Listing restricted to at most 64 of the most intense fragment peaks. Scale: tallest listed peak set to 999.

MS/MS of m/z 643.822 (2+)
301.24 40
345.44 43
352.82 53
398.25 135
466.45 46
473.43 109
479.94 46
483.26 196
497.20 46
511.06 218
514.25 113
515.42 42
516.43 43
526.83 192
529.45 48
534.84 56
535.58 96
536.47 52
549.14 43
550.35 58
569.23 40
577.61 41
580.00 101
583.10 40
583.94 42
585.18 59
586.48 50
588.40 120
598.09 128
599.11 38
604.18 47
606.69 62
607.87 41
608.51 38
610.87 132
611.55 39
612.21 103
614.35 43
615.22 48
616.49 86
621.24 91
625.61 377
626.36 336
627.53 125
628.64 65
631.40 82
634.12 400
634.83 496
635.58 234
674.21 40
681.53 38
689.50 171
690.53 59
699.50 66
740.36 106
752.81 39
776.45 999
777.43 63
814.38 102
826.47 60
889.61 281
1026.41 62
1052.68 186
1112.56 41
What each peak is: 776.45 -> y7, 634.83 -> precursor-H2O²⁺, 889.61 -> y8, 483.26 -> a4, 526.83 -> y9²⁺, 1052.68 -> y9, 689.50 -> y6, 398.25 -> b3, 588.40 -> y5, 473.43 -> y4, 814.38 -> b7, 699.50 -> b6, 777.43 -> y7 isotope, 690.53 -> y6 isotope, 1112.56 -> b10, 681.53 -> b6-H2O
Sequences that fit:
  YAYISTDQGLR (prob. 99%)
PTMs: none
Formula: C57H87N15O19
Bonds covered: 7 of 10
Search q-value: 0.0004
Neutral mass: 1285.629 Da

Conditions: The study's record names Bathymodiolus thermophilus and Bathymodiolus azoricus. Conditions of this sample: material: gill tissue. Proteolysis was carried out with trypsin. Fragment masses are of low resolution, good to about 0.5 m/z.